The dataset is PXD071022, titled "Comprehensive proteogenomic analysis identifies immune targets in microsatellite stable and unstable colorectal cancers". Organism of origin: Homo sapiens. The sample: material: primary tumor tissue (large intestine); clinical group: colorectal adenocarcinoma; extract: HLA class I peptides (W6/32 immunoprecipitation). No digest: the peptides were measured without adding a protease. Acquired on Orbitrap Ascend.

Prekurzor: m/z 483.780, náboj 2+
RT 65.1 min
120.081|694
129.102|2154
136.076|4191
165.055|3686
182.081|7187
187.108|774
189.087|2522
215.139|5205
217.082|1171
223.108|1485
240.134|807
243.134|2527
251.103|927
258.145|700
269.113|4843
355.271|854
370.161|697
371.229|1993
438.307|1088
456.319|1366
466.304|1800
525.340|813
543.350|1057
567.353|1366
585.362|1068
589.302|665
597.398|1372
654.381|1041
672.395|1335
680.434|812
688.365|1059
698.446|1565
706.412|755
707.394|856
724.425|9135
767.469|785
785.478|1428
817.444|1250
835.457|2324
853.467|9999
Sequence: IEKLLTSY
Certainty: 99%
Chemical formula: C45H75N9O14 | Theoretical neutral mass: 965.5433 Da | Matched intensity: 76% | Backbone bonds with an ion: 6 of 7 | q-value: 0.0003 | Observed mass: 965.545 Da
Fragment ions: [(136.076, "imm(Y)"), (182.081, "y1"), (189.087, "internal TS"), (215.139, "a2"), (240.134, "internal EK-H2O"), (243.134, "b2"), (251.103, "y2-H2O"), (258.145, "internal EK"), (269.113, "y2"), (355.271, "internal KLL"), (370.161, "y3"), (371.229, "b3"), (456.319, "internal KLLT"), (466.304, "b4-H2O"), (597.398, "b5"), (680.434, "b6-H2O"), (698.446, "b6"), (706.412, "y6-H2O"), (707.394, "y6-NH3"), (724.425, "y6"), (767.469, "b7-H2O"), (785.478, "b7"), (835.457, "y7-H2O"), (853.467, "y7")]